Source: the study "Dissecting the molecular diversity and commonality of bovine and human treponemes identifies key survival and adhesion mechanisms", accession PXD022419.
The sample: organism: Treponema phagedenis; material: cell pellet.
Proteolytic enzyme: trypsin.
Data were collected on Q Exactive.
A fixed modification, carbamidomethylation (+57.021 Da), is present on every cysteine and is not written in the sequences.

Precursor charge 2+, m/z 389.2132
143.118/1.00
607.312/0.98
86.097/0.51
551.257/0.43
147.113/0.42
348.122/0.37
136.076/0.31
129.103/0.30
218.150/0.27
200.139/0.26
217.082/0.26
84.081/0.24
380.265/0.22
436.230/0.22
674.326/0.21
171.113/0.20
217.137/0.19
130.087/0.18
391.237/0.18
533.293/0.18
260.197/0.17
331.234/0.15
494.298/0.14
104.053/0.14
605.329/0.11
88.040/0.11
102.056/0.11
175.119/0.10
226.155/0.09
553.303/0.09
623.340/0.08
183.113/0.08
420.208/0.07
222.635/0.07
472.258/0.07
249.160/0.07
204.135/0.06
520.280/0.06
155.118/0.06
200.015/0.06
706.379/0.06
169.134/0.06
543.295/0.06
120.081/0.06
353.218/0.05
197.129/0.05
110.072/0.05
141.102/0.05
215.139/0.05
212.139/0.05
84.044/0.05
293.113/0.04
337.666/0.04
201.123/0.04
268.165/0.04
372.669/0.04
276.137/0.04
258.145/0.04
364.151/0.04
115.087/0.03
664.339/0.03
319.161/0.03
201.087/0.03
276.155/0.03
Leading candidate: AVSEMLK, 99%
Modifications: none | Intensity explained: 51% | Order taken from the database: none
Fragment matches:
* 147.11 = y1
* 260.20 = y2
* 391.24 = y3
* 520.28 = y4
* 607.31 = y5
* 706.38 = y6
* 171.11 = b2
* 258.15 = b3
* 129.10 = y1-H2O
* 130.09 = y1-NH3
* 143.12 = a2
* 348.12 = internal SEM
* 84.04 = Imm-E-H2O
* 84.08 = Imm-K-NH3
* 86.10 = Imm-L/I
* 102.06 = Imm-E
* 104.05 = Imm-M